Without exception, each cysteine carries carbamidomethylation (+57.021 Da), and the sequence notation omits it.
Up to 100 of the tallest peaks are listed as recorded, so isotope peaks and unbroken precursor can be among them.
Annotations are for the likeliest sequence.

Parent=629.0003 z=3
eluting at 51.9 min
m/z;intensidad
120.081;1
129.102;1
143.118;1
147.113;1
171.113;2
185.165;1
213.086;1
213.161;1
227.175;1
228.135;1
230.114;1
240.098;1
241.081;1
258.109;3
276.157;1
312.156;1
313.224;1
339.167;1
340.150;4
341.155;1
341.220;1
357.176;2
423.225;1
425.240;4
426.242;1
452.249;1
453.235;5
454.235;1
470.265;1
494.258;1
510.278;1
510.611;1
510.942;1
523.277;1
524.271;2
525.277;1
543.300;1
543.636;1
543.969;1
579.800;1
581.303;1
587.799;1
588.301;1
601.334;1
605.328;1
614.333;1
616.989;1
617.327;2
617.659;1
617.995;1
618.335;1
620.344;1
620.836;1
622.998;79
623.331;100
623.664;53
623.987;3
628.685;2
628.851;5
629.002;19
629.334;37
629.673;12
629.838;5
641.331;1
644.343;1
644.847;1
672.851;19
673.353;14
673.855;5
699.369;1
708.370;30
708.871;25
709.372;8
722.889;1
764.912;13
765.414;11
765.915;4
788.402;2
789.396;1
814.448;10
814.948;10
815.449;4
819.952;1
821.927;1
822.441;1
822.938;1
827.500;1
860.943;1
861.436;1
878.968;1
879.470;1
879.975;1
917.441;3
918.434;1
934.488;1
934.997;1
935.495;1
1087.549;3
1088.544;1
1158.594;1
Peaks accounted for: 120.081 -> immonium F, 129.102 -> y1-H2O, 143.118 -> internal GL-CO, 147.113 -> y1, 171.113 -> internal GL, 185.165 -> internal VI-CO, 213.161 -> internal VI, 230.114 -> a2, 240.098 -> b2-H2O, 241.081 -> b2-NH3, 258.109 -> b2, 276.157 -> y2, 339.167 -> b3-H2O, 340.150 -> b3-NH3, 341.155 -> b3-NH3 13C, 341.220 -> internal VIAG, 357.176 -> b3, 423.225 -> y3, 452.249 -> b4-H2O, 453.235 -> b4-NH3, 454.235 -> b4-NH3 13C, 470.265 -> b4, 494.258 -> y4, 510.278 -> y13 3+, 510.611 -> y13 3+ 13C, 510.942 -> y13 3+ 13C2, 523.277 -> y8 2+, 524.271 -> b5-NH3, 525.277 -> b5-NH3 13C, 543.300 -> y14 3+, 543.636 -> y14 3+ 13C, 543.969 -> y14 3+ 13C2, 587.799 -> y9 2+, 588.301 -> y9 2+ 13C, 622.998 -> precursor-H2O 3+, 623.331 -> precursor-NH3 3+, 623.664 -> precursor-NH3 3+ 13C, 629.002 -> precursor 3+, 629.334 -> precursor 3+ 13C, 629.673 -> precursor 3+ 13C2, 641.331 -> y5, 644.343 -> y10 2+, 644.847 -> y10 2+ 13C, 672.851 -> y11 2+, 673.353 -> y11 2+ 13C, 673.855 -> y11 2+ 13C2, 699.369 -> y12-H2O 2+, 708.370 -> y12 2+, 708.871 -> y12 2+ 13C, 709.372 -> y12 2+ 13C2, 722.889 -> b13-H2O 2+, 764.912 -> y13 2+, 765.414 -> y13 2+ 13C, 765.915 -> y13 2+ 13C2, 814.448 -> y14 2+, 814.948 -> y14 2+ 13C, 815.449 -> y14 2+ 13C2, 822.441 -> b8-H2O, 860.943 -> b15-H2O 2+, 878.968 -> y15 2+, 879.470 -> y15 2+ 13C, 879.975 -> y15 2+ 13C2
First choice: QEVIAGLERFTFAFEK - high
Modifications: none; Elemental formula: C88H133N21O25; Theoretical neutral mass: 1883.9781 Da; Precursor error: +0.5 ppm; Intensity explained: 92%; Bond coverage: 13 of 15; Order not fixed by the main ion series: R9-T11

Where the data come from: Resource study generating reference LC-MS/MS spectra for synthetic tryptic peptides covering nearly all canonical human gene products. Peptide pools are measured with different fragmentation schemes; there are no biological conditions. Sample details: run type: standard. Fragmentation = HCD. The sample consists of synthetic peptides.